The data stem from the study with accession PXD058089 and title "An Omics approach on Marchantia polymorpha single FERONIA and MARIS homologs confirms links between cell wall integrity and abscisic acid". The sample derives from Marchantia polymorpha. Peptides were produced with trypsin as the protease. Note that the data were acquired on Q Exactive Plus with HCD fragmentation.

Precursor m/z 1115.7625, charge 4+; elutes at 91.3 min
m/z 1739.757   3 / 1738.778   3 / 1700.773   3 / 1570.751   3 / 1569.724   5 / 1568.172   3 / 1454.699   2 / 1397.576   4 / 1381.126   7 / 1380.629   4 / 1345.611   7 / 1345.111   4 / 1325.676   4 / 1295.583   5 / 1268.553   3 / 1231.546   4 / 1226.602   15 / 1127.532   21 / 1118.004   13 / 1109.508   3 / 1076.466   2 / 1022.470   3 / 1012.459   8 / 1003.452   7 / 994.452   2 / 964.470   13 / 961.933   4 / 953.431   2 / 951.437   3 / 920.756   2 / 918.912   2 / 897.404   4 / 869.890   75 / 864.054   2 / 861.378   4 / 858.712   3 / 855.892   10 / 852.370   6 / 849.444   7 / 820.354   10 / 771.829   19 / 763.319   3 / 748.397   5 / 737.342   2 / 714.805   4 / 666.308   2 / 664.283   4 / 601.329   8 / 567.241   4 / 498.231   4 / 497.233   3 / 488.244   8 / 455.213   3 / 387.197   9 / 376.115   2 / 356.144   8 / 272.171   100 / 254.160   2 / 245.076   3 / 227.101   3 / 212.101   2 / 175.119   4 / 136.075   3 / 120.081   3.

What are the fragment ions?
120.081 → imm(F)
136.075 → imm(Y)
175.119 → y1
212.101 → int(NP)
227.101 → int(PE)
245.076 → int(ED)
254.160 → b2
272.171 → y2
356.144 → int(PEE)
376.115 → int(MDE)
387.197 → y3
455.213 → int(PEEV)
488.244 → y4
497.233 → int(PSTPN)
498.231 → b4
567.241 → int(PNPEE)
601.329 → y5
664.283 → b11 2+
666.308 → int(PNPEEV)
714.805 → b12 2+
748.397 → y6
763.319 → b13-NH3 2+
771.829 → b13 2+
820.354 → b14 2+
849.444 → y7
861.378 → b15-NH3 2+
864.054 → b23 3+
869.890 → b15 2+
920.756 → b25 3+
953.431 → b17-NH3 2+
961.933 → b17 2+
964.470 → y8
1003.452 → b18-H2O 2+
1012.459 → b18 2+
1076.466 → b9
1109.508 → y9-H2O
1118.004 → b20 2+
1127.532 → y9
1226.602 → y10
1295.583 → b23 2+
1325.676 → y11
1345.111 → b24 2+
1345.611 → b24 2+ isotope
1380.629 → b25 2+
1381.126 → b25 2+ isotope
1454.699 → y12
1568.172 → b28 2+
1569.724 → y13
1700.773 → y14
1738.778 → b15
1739.757 → b31-H2O 2+

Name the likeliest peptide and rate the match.
RPEDSQAYEHNTNPVPSTPNPEEVAMDEVVYDTFLTDPR [0.99]

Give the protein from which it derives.
Cyclic nucleotide-binding domain-containing protein (AXG93_4620s1370, A0A176VY60), residues 333 to 371; it is shared, with other genes numbering 1.